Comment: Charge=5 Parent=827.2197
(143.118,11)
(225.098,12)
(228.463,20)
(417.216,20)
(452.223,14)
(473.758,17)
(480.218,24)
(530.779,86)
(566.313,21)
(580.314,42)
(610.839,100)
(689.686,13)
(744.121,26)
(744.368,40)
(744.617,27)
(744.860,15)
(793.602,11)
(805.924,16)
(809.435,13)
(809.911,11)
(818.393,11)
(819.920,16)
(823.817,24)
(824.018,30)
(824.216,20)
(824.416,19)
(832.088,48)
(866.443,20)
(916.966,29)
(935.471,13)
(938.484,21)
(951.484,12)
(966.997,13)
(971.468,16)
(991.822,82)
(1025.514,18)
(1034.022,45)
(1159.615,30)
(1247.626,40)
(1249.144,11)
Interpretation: GLSHSLTHLNVPSTGHPATSAPHTNGPQDLRPSTSGVTFR
Confidence in the match: strong
Formula: C177H279N57O58
Calculated mass: 4131.0635 Da
Share of listed intensity explained: 73%
Cleavages seen: 10 of 39
From protein: RBPJ-interacting and tubulin-associated protein 1 (RITA1, Q96K30)
Protein positions: 197-236
Order not fixed by the main ion series: G1-H8, P12-H16, P17-A21, P22-H23, N25-D29, L30-R31, P32-R40
What each peak is: y9 at 951.484, y11++ at 610.839, y16++ at 866.443, y17++ at 916.966, y19++ at 1034.022, y19+++ at 689.686, y24++ at 1247.626, y24+++ at 832.088, y29+++ at 991.822, b8++ at 417.216, b9++ at 473.758, b10++ at 530.779, b11 at 1159.615, b11++ at 580.314, b16++ at 819.920, b29+++ at 971.468, y19-NH3++ at 1025.514, a2 at 143.118, precursor-NH3^5 at 823.817, SH internal at 225.098, PSTGH internal at 480.218, precursor-NH3^5 13C at 824.018, precursor-NH3^5 13C2 at 824.216, precursor-NH3^5 13C3 at 824.416

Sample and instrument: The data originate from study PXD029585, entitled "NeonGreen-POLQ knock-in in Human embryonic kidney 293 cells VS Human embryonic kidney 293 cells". The biological material was derived from Homo sapiens. Experimental condition: strain: HEK-293T; material: nuclear extract; extract: mNeonGreen-Trap immunoprecipitation. Enzyme: trypsin. Setup: Orbitrap Exploris 480, HCD.